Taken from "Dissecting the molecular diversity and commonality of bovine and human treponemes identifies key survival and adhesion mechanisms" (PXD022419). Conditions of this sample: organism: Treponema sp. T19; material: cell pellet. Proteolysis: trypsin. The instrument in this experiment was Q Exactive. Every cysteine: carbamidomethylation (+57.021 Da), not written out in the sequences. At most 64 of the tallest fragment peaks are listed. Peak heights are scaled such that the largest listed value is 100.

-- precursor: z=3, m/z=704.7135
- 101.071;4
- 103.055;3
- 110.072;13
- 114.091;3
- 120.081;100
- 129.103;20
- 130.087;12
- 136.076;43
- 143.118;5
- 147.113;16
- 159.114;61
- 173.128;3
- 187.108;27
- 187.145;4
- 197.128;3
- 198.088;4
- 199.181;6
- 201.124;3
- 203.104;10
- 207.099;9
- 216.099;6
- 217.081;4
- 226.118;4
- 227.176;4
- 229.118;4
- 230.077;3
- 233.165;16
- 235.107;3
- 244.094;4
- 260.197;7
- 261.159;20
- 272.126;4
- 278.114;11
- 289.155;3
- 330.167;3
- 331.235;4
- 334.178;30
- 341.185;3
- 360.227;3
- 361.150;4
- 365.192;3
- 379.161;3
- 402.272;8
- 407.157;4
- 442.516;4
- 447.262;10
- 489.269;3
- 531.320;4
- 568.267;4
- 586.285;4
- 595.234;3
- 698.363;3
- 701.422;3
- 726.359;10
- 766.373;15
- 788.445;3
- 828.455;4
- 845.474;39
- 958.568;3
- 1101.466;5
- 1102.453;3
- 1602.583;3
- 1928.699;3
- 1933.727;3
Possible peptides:
1. SVFLIDTYNTLGSGIEAAIK: almost certain, 99%
Modified residues: none
Chemical formula: C96H154N22O31
Theoretical neutral mass: 2111.1150 Da
Error: +1.7 ppm
Matched intensity: 77%
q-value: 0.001
Protein match: Nicotinate phosphoribosyltransferase (HMPREF9195_00319, A0AA87TFJ3)
Protein positions: 222-241
Observed mass: 2111.119 Da
Order taken from the database: S1-V2, I5-T10, G12-S13, G14-I15
Identified fragments:
- 101.071;4 [none]
- 103.055;3 [none]
- 110.072;13 [none]
- 114.091;3 [none]
- 120.081;100 [immonium F]
- 129.103;20 [y1-H2O]
- 130.087;12 [y1-NH3]
- 136.076;43 [immonium Y]
- 143.118;5 [none]
- 147.113;16 [y1]
- 159.114;61 [a2]
- 173.128;3 [none]
- 187.108;27 [b2]
- 187.145;4 [none]
- 197.128;3 [none]
- 198.088;4 [internal-NT-H2O]
- 199.181;6 [internal-LI-CO]
- 201.124;3 [internal-ID-CO]
- 203.104;10 [none]
- 207.099;9 [none]
- 216.099;6 [internal-NT]
- 217.081;4 [internal-DT]
- 226.118;4 [none]
- 227.176;4 [internal-LI]
- 229.118;4 [internal-ID]
- 230.077;3 [none]
- 233.165;16 [internal-FL-CO]
- 235.107;3 [none]
- 244.094;4 [none]
- 260.197;7 [y2]
- 261.159;20 [internal-FL]
- 272.126;4 [internal-EAA]
- 278.114;11 [internal-YN]
- 289.155;3 [none]
- 330.167;3 [internal-IDT]
- 331.235;4 [y3]
- 334.178;30 [b3]
- 341.185;3 [none]
- 360.227;3 [internal-VFL]
- 361.150;4 [internal-TYN-H2O]
- 365.192;3 [none]
- 379.161;3 [internal-TYN]
- 402.272;8 [y4]
- 407.157;4 [none]
- 442.516;4 [none]
- 447.262;10 [b4]
- 489.269;3 [internal-FLID]
- 531.320;4 [y5]
- 568.267;4 [none]
- 586.285;4 [none]
- 595.234;3 [none]
- 698.363;3 [none]
- 701.422;3 [y7]
- 726.359;10 [none]
- 766.373;15 [none]
- 788.445;3 [none]
- 828.455;4 [y9-NH3]
- 845.474;39 [y9]
- 958.568;3 [y10]
- 1101.466;5 [none]
- 1102.453;3 [none]
- 1602.583;3 [none]
- 1928.699;3 [none]
- 1933.727;3 [none]